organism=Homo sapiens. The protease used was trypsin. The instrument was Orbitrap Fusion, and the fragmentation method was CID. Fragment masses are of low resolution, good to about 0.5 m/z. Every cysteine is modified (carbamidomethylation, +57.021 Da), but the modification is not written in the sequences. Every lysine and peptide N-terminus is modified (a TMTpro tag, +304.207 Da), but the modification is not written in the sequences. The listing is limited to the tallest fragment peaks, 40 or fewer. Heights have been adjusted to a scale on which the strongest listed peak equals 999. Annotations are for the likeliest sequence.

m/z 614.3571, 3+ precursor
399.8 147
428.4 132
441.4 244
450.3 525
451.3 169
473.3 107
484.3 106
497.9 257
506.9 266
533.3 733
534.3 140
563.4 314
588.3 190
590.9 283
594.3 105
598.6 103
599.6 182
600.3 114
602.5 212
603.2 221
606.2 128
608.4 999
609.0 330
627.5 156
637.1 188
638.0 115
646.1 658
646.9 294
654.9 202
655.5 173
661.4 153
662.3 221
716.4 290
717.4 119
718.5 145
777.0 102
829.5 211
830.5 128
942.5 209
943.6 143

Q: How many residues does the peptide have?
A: 13 residues.

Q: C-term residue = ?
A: Arginine, written R.

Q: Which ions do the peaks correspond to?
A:
y5 588.3
y6 +Q 716.4
y7 +L 829.5
y8 +L 942.5
y10^2+ +HT 590.9
y11^2+ +Q 654.9
b2 +ID 533.3
b3 +Q 661.4
b4^2+ +H 399.8
b5^2+ +T 450.3
b6^2+ +L 506.9
b7^2+ +L 563.4
b8^2+ +Q 627.5
b11^2+ +SIV 777.0
y11-H2O^2+ 646.1
b6-H2O^2+ 497.9
p-H2O^3+ 608.4
b2 isotope 534.3
y6 isotope 717.4
y7 isotope 830.5
y8 isotope 943.6

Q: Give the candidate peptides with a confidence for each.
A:
1. IDQHTLLQSIVNR (confidence 0.99)

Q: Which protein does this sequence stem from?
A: Trinucleotide repeat-containing gene 6A protein (TNRC6A, Q8NDV7), residues 698 to 710.